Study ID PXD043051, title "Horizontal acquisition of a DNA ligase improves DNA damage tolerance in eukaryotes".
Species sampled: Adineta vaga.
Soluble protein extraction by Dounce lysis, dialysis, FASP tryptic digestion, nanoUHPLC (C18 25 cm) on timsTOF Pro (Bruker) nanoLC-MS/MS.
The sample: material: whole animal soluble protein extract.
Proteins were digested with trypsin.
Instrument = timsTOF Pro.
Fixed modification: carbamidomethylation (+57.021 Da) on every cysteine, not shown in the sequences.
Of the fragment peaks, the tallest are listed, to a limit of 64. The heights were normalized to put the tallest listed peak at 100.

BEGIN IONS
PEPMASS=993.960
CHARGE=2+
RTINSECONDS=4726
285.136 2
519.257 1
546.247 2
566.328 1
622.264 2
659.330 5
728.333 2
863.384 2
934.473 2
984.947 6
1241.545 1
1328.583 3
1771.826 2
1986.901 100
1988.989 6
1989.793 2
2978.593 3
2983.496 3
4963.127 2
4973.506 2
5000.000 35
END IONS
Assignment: HFNFLSFTELENDSMR
ID confidence: very likely
Lower-ranked matches: nothing close
Modifications: none
Chemical formula: C88H127N23O28S
Intensity explained: 66%
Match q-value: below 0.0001
Residues the ladder does not order: H1-F2, N3-F4, F7-E11, N12-R16
Ions assigned: 285.136 = b2 | 546.247 = b4 | 622.264 = y5 | 659.330 = b5 | 984.947 = prec-H2O²⁺ | 1241.545 = y10 | 1328.583 = y11 | 1986.901 = prec